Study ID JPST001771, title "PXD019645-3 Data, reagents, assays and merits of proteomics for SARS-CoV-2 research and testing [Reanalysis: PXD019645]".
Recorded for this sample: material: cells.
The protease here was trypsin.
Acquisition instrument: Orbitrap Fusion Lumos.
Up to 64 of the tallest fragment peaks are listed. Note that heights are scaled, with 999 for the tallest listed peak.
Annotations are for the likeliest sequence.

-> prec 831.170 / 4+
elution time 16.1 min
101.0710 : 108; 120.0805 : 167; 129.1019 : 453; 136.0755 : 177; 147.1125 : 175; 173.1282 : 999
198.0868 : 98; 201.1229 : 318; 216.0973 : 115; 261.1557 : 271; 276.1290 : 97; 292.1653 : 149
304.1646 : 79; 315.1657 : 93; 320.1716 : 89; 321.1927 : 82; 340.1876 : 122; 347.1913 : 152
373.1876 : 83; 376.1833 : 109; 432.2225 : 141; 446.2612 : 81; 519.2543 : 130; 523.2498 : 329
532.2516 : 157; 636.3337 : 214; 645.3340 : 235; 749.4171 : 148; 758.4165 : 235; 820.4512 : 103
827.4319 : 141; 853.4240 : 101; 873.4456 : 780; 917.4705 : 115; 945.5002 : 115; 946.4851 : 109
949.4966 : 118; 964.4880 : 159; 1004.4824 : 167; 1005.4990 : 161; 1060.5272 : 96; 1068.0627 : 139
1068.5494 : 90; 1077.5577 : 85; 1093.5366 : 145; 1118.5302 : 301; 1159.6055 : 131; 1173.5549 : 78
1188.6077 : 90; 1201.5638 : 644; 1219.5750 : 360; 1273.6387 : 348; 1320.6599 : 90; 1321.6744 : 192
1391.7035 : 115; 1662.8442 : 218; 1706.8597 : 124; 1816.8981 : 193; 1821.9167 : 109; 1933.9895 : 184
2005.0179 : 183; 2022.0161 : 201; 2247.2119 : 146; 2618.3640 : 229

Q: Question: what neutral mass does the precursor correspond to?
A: By the relation M = (m/z − 1.00728) × 4, M is 3320.651 Da.

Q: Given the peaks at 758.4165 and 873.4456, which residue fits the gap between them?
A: The gap equals 115.0291 and corresponds to aspartate (D), which has a residue mass of 115.0269.

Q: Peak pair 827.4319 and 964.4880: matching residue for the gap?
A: The gap is 137.0561, which matches histidine (H), residue mass 137.0589.

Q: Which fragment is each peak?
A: 147.1125 [y1], 347.1913 [y3], 446.2612 [y4], 827.4319 [y7], 964.4880 [y8], 1093.5366 [y9], 1320.6599 [y11], 1391.7035 [y12], 853.4240 [y15++], 917.4705 [y16++], 1159.6055 [y21++], 320.1716 [b2], 532.2516 [b4], 645.3340 [b5], 758.4165 [b6], 873.4456 [b7], 1004.4824 [b8], 1118.5302 [b9], 1219.5750 [b10], 129.1019 [y1-H2O], 946.4851 [y8-H2O], 1188.6077 [y10-H2O], 1816.8981 [y16-NH3], 1201.5638 [b10-H2O], 173.1282 [internal TV-CO], 198.0868 [internal NT-H2O], 201.1229 [internal TV], 216.0973 [internal NT], 315.1657 [internal NTV], 101.0710 [Q immonium], 120.0805 [F immonium], 136.0755 [Y immonium]

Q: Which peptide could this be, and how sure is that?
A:
* YRPDLIDMNTVAVQSNLANLEHAFYVAEK	99%

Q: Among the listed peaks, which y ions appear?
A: y1, y3, y4, y7, y8, y9, y11, y12, y15, y16 and y21.

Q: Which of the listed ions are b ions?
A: b2, b4, b5, b6, b7, b8, b9 and b10.

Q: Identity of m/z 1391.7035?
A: m/z 1391.7035 is y12: the last 12 residues (ANLEHAFYVAEK), charge 1+.

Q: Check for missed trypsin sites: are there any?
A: The peptide contains none.